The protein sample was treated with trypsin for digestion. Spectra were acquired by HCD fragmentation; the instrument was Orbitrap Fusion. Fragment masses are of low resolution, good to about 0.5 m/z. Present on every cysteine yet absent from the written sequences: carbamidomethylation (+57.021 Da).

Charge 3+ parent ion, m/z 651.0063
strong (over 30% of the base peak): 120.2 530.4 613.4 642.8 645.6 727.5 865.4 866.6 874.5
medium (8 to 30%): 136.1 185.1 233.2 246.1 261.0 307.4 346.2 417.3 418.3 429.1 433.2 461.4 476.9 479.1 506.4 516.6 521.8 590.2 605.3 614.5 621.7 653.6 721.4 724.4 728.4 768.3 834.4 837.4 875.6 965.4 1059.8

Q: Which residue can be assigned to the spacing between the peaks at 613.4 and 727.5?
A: Observed difference: 114.1. Matching residue: asparagine (N). Residue mass: 114.0.

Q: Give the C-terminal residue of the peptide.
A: K (lysine).

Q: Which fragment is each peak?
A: 346.2 = y3 +QAK | 417.3 = y4 +A | 613.4 = y6 +PV | 307.4 = y6++ | 727.5 = y7 +N | 874.5 = y8 +F | 261.0 = b2 +ME | 865.4 = b8 | 768.3 = b14++ | 530.4 = b10-H2O++ | 233.2 = a2 | 433.2 = a4 or b8++ | 120.2 = imm F | 614.5 = y6 iso1 | 728.4 = y7 iso1 | 875.6 = y8 iso1

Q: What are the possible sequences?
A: MEVTDFAAVIFNPVAQAK
Confidence in the match: 99%